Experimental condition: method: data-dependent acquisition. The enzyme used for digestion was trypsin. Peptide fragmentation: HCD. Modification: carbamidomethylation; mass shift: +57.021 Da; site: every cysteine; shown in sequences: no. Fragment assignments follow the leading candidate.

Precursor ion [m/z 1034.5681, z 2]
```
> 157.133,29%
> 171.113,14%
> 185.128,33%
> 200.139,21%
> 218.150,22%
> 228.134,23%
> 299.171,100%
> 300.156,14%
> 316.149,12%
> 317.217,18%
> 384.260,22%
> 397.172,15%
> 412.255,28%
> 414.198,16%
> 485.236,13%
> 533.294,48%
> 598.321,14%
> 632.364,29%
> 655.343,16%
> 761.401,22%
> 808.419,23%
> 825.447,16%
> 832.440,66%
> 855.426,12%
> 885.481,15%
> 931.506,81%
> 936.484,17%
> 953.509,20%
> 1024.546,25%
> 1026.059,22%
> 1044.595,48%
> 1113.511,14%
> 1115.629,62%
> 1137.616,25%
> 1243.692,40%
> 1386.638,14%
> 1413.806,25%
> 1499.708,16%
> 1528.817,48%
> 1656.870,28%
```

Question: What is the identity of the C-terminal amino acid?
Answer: Lysine [K].

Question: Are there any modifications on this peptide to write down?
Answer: Yes, as follows: acetylation on K7.

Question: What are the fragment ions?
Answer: a2 at 157.133 | int(VA) at 171.113 | b2 at 185.128 | y2-H2O at 200.139 | y2 at 218.150 | int(LN) at 228.134 | b3 at 299.171 | int(VAE) at 300.156 | int(EVS) at 316.149 | y3 at 317.217 | a4 at 384.260 | b4 at 412.255 | int(QDK[Acetyl]) at 414.198 | int(DK[Acetyl]QA) at 485.236 | y5 at 533.294 | y6 at 632.364 | b6 at 655.343 | y7 at 761.401 | b7-NH3 at 808.419 | b7 at 825.447 | y8 at 832.440 | y16^2 at 885.481 | y9 at 931.506 | b8-NH3 at 936.484 | b8 at 953.509 | b9 at 1024.546 | parent-NH3^2 at 1026.059 | y10 at 1044.595 | y11 at 1115.629 | b10 at 1137.616 | y12 at 1243.692 | y13 at 1413.806 | y14 at 1528.817 | y15 at 1656.870

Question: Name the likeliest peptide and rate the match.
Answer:
1. ALNLQDK[Acetyl]QAIVAEVSEVAK [99%]

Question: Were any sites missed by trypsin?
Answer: None were missed.